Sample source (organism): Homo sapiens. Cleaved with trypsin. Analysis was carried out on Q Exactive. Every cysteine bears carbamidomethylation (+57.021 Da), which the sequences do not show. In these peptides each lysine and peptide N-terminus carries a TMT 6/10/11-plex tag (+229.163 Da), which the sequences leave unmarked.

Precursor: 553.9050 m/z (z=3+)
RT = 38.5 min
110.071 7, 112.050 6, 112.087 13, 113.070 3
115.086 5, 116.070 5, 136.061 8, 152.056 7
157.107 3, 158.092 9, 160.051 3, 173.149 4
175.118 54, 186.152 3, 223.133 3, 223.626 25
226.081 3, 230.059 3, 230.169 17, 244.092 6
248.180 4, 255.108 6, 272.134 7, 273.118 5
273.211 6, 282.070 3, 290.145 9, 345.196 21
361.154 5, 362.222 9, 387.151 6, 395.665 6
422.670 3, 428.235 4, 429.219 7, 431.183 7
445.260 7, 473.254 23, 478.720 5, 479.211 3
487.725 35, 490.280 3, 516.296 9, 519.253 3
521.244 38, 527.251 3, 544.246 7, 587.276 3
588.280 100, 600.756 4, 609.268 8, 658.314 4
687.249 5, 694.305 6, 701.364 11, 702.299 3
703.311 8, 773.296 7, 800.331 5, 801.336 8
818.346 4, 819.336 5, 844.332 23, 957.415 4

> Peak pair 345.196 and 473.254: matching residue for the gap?
Gap: 128.058 | Match: glutamine (Q) | Residue mass: 128.059

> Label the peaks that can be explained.
y1 175.12
y2 290.15
y3++ 223.63
y5++ 361.15
b1 345.20
b2 473.25
b3 588.28
b4 701.36
y1-H2O 157.11
y1-NH3 158.09
y2-H2O 272.13
y2-NH3 273.12
y3-H2O 428.24
y3-NH3 429.22
y4-NH3 544.25
y6-H3PO4++ 395.67
y7-H3PO4++ 431.18
y8-H3PO4++ 487.73
y10-H3PO4++ 609.27
b10-H3PO4++ 694.31
a2 445.26
precursor-H3PO4+++ 521.24
internal-QD 244.09
imm(R-NH3) 112.09
tag ion 230.17

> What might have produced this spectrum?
{"DQDLAS(ph)CDRDR": "99%"}